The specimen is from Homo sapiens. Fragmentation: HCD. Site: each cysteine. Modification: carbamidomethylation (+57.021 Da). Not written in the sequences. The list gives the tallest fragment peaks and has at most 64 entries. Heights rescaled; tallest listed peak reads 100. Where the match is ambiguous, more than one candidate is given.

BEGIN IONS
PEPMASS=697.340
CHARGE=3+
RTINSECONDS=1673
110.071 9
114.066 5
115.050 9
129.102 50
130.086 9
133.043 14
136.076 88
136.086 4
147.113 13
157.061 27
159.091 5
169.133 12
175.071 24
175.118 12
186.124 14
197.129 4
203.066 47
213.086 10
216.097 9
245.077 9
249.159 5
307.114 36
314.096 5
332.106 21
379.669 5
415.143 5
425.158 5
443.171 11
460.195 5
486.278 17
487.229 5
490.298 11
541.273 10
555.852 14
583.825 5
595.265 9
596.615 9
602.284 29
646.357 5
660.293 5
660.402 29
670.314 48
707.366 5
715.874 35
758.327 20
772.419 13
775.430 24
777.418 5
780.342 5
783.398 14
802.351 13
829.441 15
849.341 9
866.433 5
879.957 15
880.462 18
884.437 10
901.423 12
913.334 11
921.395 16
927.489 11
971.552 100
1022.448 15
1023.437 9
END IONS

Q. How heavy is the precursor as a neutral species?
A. That works out to 2088.998 Da: (m/z − 1.00728) × 3.

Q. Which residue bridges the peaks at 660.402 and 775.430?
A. Subtraction gives 115.028, which matches the residue mass of aspartate (D) (115.027).

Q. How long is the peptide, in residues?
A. Length: 19 residues.

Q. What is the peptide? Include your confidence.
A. SDETNICNGKPVDGLTTLR
ID confidence: 90%

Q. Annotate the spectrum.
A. 133.043 imm. C(cam) | 175.071 a(2) | 175.118 y(1) | 186.124 y(3)-H2O 2+ | 203.066 b(2) | 314.096 b(3)-H2O | 332.106 b(3) | 415.143 b(4)-H2O | 460.195 internal CNGK | 486.278 y(9) 2+ | 490.298 y(4) | 660.402 y(6) | 707.366 y(13)-NH3 2+ | 715.874 y(13) 2+ | 772.419 y(14) 2+ | 775.430 y(7) | 829.441 y(15) 2+ | 879.957 y(16) 2+ | 880.462 y(16) 2+ isotope | 971.552 y(9)

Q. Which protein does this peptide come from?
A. Proteoglycan 4 (PRG4, Q92954), residues 1140 to 1158.

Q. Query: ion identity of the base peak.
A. mz=971.552; ion=y(9); description=the last 9 residues (PVDGLTTLR), charge 1+

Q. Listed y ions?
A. y1, y4, y6, y7, y9, y13, y14, y15 and y16.

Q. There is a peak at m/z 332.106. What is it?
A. Assignment for m/z 332.106: b(3), i.e. the first 3 residues (SDE), charge 1+.